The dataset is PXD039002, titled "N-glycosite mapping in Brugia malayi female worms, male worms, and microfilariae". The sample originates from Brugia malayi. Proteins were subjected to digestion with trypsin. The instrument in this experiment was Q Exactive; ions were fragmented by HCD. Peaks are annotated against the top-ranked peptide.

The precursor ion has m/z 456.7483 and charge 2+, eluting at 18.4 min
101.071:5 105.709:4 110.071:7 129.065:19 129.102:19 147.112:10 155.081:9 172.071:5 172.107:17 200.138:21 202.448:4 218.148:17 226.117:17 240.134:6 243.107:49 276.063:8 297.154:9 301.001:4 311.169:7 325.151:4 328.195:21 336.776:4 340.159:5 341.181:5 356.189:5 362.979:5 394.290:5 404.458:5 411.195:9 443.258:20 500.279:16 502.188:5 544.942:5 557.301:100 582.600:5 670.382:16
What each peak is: 101.071 a2; 129.065 b2; 129.102 y1-H2O; 147.112 y1; 155.081 internal GP; 172.071 internal GN; 200.138 y2-H2O; 218.148 y2; 226.117 internal PGA; 243.107 b3; 297.154 internal PGAA; 328.195 y4-H2O; 356.189 b4; 443.258 y5; 500.279 y6; 557.301 y7; 670.382 y8
Putative peptide: AGNIGGPGAAK (prob. 99%)
Mods: none
Molecular formula: C38H65N13O13
Error: -0.5 ppm
Share of listed intensity explained: 76%
Cleavages seen: 7 of 10
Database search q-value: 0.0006
Source protein: Sm protein B (Bma-snr-2, A0A0I9NBF1)
Position in protein: 98-108
Observed mass: 911.482 Da
Order not shown by the fragments: A1-G2, P7-A9